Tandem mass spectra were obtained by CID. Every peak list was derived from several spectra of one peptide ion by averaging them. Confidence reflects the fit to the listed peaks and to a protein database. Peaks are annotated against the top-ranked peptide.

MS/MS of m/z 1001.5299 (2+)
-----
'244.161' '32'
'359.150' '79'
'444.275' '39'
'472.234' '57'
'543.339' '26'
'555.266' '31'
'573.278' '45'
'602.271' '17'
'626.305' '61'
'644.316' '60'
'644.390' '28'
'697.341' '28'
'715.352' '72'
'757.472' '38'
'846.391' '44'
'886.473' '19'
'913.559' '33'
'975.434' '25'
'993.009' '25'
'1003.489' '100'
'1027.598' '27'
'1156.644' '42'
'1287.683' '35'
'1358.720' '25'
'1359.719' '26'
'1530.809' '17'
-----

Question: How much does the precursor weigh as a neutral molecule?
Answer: The expression (m/z − 1.00728) × 2 evaluates to 2001.045 Da.

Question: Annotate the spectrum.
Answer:
244.161 → y2+
359.150 → b3+
444.275 → y4+
472.234 → b4+
543.339 → y5+
555.266 → b5-H2O+
573.278 → b5+
626.305 → b6-H2O+
644.316 → b6+
644.390 → y6+
697.341 → b7-H2O+
715.352 → b7+
757.472 → y7+
846.391 → b8+
886.473 → y17++
913.559 → y9+
975.434 → b9+
993.009 → p-NH3++
1027.598 → y10+
1156.644 → y11+
1287.683 → y12+
1358.720 → y13+
1359.719 → y13+ isotope
1530.809 → y15+

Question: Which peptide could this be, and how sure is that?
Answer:
1) TEQITAAMENGVLTVTVPK	99%

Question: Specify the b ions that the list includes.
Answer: b3, b4, b5, b6, b7, b8 and b9.

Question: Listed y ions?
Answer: y2, y4, y5, y6, y7, y9, y10, y11, y12, y13, y15 and y17.

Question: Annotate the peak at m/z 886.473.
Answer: Ion y17++ is the peak at m/z 886.473: the last 17 residues (QITAAMENGVLTVTVPK), charge 2+.